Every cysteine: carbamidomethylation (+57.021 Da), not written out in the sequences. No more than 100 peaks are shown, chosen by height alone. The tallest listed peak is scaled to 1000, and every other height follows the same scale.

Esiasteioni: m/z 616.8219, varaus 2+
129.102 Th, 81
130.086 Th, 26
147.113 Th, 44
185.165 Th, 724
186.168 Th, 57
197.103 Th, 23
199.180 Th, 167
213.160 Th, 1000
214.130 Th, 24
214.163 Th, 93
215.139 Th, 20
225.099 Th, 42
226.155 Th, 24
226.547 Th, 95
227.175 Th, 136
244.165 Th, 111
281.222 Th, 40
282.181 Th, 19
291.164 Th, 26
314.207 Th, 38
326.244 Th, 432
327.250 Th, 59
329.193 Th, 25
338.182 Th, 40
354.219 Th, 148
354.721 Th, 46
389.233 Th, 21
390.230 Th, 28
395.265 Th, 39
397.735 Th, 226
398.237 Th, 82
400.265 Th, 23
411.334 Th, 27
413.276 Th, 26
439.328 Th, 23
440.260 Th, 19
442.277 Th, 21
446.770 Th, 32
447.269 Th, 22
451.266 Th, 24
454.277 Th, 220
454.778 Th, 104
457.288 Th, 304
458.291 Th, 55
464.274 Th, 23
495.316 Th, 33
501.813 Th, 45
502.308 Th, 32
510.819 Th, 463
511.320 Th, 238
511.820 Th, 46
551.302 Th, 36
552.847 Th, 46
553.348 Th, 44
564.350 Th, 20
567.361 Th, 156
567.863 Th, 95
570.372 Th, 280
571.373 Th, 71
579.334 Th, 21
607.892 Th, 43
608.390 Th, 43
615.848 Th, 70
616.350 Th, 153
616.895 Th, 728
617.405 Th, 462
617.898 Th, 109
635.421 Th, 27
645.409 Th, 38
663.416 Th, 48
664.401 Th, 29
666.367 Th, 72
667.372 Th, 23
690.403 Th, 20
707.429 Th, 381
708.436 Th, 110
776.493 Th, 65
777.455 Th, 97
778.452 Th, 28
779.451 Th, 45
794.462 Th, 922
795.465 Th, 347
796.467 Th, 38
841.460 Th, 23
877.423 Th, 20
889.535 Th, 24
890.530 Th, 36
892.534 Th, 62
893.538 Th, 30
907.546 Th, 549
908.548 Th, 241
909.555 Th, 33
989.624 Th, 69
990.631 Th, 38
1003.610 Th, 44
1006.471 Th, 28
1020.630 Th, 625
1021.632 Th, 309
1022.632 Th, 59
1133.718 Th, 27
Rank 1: LLETSENAIDK
ID confidence: high
PTMs: none
Bonds covered: 3 of 10
Precursor neutral mass: 1231.629 Da
Stretches of unproven order: T4-D10
Labelled peaks:
147.11	y1+
877.42	y8+
1006.47	y9+
227.18	b2+
129.10	y1-H2O+
130.09	y1-NH3+
199.18	a2+

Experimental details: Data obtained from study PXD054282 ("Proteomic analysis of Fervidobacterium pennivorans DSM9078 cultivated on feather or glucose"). The sample comes from Fervidobacterium pennivorans DSM 9078. Sample conditions: strain: DSM 9078; genome: CP003260. Peptides were produced with trypsin as the protease. Which instrument? Orbitrap Exploris 480.